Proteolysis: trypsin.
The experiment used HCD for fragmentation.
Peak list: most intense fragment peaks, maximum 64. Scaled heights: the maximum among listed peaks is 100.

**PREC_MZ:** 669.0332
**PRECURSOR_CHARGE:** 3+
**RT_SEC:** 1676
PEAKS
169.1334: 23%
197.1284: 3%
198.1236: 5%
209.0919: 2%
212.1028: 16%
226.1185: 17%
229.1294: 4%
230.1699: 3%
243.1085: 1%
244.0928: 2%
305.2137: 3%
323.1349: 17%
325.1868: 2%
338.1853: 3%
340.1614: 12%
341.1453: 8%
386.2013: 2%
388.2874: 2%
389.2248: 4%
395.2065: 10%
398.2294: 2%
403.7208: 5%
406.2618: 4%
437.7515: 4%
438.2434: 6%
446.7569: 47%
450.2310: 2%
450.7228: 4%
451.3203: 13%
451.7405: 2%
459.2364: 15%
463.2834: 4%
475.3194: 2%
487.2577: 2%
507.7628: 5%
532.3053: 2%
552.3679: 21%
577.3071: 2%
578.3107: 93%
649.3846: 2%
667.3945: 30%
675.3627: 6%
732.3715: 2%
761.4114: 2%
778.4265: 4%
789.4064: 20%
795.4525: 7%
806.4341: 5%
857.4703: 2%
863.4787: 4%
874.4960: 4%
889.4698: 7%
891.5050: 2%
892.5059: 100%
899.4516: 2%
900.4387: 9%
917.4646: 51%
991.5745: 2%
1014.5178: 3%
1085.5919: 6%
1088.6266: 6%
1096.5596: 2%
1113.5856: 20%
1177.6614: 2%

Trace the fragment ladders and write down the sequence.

For precursor m/z 669.0332 and charge 3+: neutral mass 2004.078 Da.

Reading the y ions from the C-terminus, with water plus a proton (19.018) as the start:
y1 451.3203: +432.3025 = K(+304.21)
y2 552.3679: +101.0476 = T
y3 667.3945: +115.0266 = D
y4 795.4525: +128.0580 = Q
y5 892.5059: +97.0534 = P
y6 991.5745: +99.0686 = V
y7 1088.6266: +97.0521 = P
Between the last y ion and the whole peptide (MH+): 916.46 = an unread stretch

Take a proton (1.007) as the start and read the b series from the N-terminus:
b1 406.2618: +405.2545 = T with the terminal +304.21
b2 463.2834: +57.0216 = G
b3 578.3107: +115.0273 = D
b4 675.3627: +97.0520 = P
b5 789.4064: +114.0437 = N
b6 917.4646: +128.0582 = Q
b7 1014.5178: +97.0532 = P
b8 1113.5856: +99.0678 = V

Calculated mass 2004.077 Da; matched peptide [TMTpro]-TGDPNQPVPQDTK[TMTpro].

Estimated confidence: very strong
Matched peaks: y5 (892.5059); b3 (578.3107); b6 (917.4646); y5++ (446.7569); y3 (667.3945); int PV-CO (169.1334); y2 (552.3679); b5 (789.4064); b8 (1113.5856); int QP (226.1185); int PN (212.1028); y1 (451.3203); int PNQ (340.1614); b6-NH3 (900.4387); int PQD (341.1453); y4 (795.4525); a6 (889.4698); y5-NH3++ (438.2434); y7 (1088.6266); b4 (675.3627); a8 (1085.5919); int QP-CO (198.1236); y5-H2O++ (437.7515); y4-NH3 (778.4265); y5-H2O (874.4960); y4-H2O++ (389.2248); b1 (406.2618); b2 (463.2834); int PV (197.1284); b7 (1014.5178); whole tag (305.2137); y3-H2O (649.3846); int QPV (325.1868); b8-NH3 (1096.5596); y4++ (398.2294); y6 (991.5745); a5 (761.4114); int QD (244.0928); b6-H2O (899.4516); int NQ (243.1085)